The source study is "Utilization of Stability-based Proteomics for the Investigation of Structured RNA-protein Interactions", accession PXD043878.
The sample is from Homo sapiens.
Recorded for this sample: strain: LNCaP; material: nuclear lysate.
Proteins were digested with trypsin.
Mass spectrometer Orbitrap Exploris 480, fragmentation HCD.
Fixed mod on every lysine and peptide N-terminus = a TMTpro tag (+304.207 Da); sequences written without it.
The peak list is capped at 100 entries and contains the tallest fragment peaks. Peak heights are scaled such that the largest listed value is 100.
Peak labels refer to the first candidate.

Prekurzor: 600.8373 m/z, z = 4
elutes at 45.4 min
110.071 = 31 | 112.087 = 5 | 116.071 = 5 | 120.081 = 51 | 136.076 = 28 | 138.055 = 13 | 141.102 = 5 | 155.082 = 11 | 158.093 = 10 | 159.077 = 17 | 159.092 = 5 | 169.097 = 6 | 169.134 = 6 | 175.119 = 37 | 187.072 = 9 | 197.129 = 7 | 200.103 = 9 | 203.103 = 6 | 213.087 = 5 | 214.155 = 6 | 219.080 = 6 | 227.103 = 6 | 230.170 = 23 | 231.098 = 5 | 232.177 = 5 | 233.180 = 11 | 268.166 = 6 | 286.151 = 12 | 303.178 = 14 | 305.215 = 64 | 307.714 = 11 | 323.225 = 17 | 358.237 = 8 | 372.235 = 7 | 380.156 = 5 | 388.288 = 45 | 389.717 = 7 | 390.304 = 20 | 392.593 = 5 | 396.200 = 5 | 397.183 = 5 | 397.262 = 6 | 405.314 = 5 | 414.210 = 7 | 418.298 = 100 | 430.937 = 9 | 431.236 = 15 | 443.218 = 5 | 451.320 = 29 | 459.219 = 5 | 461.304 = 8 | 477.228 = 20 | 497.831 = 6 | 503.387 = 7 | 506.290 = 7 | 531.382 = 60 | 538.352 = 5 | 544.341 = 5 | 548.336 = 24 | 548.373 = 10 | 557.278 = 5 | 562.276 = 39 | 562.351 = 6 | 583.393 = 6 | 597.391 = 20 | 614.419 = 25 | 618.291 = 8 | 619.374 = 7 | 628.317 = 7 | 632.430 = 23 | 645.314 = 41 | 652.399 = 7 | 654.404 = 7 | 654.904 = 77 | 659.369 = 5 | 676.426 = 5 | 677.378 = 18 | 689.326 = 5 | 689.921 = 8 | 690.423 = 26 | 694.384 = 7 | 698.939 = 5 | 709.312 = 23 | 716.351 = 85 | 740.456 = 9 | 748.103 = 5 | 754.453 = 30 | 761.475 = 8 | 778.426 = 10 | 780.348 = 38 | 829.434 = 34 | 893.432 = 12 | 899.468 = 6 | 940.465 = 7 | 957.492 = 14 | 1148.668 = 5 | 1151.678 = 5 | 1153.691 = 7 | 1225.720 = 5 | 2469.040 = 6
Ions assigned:
m/z 175.12: y1 +R
m/z 303.18: y2 +Q
m/z 431.24: y3 +Q
m/z 562.28: y4 +M
m/z 709.31: y5 +M[Oxidation]
m/z 780.35: y6 +A
m/z 893.43: y7 +I
m/z 418.30: b1 +L
m/z 531.38: b2 +L
m/z 632.43: b3 +T
m/z 761.48: b4 +E
m/z 597.39: b5(2+) +K
m/z 654.90: b6(2+) +D
m/z 690.42: b7(2+) +A
m/z 754.45: b8(2+) +Q
m/z 158.09: y1-17
m/z 286.15: y2-17
m/z 414.21: y3-17
m/z 645.31: y5-64
m/z 716.35: y6-64
m/z 829.43: y7-64
m/z 957.49: y8-64
m/z 614.42: b3-18
m/z 390.30: a1
m/z 503.39: a2
m/z 619.37: internal KDA
m/z 659.37: internal EKD-18
m/z 677.38: internal EKD
m/z 778.43: internal TEKD
m/z 112.09: Imm-R-17
m/z 305.22: tag ion
Matches:
1. LLTEKDAQIAM[Oxidation]MQQR, very likely, 95%
PTMs: oxidation on M11; Molecular formula: C90[13C]14H180N24[15N]4O31S2; Explained intensity: 57%; Bond coverage: 14 of 14; Source protein: Nuclear mitotic apparatus protein 1 (NUMA1, Q14980); Protein positions: 243-257; Taxon: Homo sapiens; Neutral mass: 2399.320 Da